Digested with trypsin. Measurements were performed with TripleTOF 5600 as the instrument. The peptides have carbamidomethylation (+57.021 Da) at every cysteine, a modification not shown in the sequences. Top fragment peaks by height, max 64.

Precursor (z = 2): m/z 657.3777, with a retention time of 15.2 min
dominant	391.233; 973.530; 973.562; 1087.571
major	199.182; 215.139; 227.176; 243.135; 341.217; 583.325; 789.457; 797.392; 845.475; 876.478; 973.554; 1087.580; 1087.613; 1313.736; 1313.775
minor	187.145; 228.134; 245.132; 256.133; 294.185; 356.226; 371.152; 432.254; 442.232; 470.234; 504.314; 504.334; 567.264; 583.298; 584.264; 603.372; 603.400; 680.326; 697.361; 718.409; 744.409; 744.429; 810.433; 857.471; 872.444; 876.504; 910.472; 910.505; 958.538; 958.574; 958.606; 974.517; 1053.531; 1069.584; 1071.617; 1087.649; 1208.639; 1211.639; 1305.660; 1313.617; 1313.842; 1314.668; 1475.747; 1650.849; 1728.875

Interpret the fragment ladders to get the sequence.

Neutral mass 1312.741 Da (precursor m/z 657.3777, 2+).

y series, C-terminal residue first, counted from water plus a proton (19.018):
y2 294.185: +275.167 = possibly F + K
y3 391.233: +97.048 = P
y4 504.314: +113.081 = L/I
y6 718.409: +214.095 = possibly D + V
y7 789.457: +71.048 = A
y8 876.478: +87.021 = S
y9 973.530: +97.052 = P
y10 1087.580: +114.050 = N
The gap from the last y ion to the whole peptide (MH+) is 226.17, which corresponds to perhaps L/I + L/I

b ladder as read from the N-terminus, with a proton (1.007) as the base:
b2 227.176: +226.169 = perhaps L/I + L/I
b3 341.217: +114.041 = N
b(n) 810.433: +469.216 = a gap, left open

Result: (226.169 Da)NPSA(214.095 Da)LP(275.167 Da), incomplete where a mass is shown. L stands for leucine or isoleucine, which have the same mass.

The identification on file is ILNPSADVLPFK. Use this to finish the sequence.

- IL: calculated 226.168, observed 226.169
- DV: calculated 214.095, observed 214.095
- FK: calculated 275.163, observed 275.167
The peptide's calculated mass is 1312.739 Da.

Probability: 99%
Ion assignments:
mz,ion
199.182,a2
227.176,b2
294.185,y2
341.217,b3
371.152,internal PSAD
391.233,y3
504.314,y4
718.409,y6
789.457,y7
810.433,b8
876.478,y8
973.530,y9
1069.584,y10-H2O
1087.580,y10
1313.736,p